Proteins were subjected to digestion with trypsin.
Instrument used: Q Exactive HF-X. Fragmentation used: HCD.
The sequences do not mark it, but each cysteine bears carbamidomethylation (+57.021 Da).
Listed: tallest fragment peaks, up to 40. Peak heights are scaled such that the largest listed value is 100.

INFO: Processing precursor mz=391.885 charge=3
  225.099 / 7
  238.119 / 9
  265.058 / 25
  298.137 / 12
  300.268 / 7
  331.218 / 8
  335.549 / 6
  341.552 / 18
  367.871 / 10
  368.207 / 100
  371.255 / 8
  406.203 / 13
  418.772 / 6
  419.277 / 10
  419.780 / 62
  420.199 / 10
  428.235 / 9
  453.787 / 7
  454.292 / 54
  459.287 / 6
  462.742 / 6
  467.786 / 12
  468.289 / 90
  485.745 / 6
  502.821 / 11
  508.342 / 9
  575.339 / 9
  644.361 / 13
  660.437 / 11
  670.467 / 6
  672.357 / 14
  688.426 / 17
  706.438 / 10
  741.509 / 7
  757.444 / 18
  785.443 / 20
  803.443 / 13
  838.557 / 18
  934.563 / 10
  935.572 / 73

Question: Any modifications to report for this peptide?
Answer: Yes, list phosphorylation on S3, a heavy SILAC label on R6 and a SILAC label on K10.

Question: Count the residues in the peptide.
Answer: 10 residues in total.

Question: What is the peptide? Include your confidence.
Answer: APS[+79.9663]PAR[+6.0201]PFLK[+4.0251]
How sure: 0.99

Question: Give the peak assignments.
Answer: [(238.119, "b3-H3PO4"), (331.218, "PAR[+6.0201] internal"), (368.207, "y9+++"), (371.255, "y6++"), (406.203, "b5-H3PO4"), (419.780, "y7++"), (454.292, "y8-H3PO4++"), (502.821, "y9-H3PO4++"), (508.342, "y4"), (575.339, "PAR[+6.0201]PF internal"), (670.467, "y5"), (688.426, "PAR[+6.0201]PFL internal"), (741.509, "y6"), (838.557, "y7")]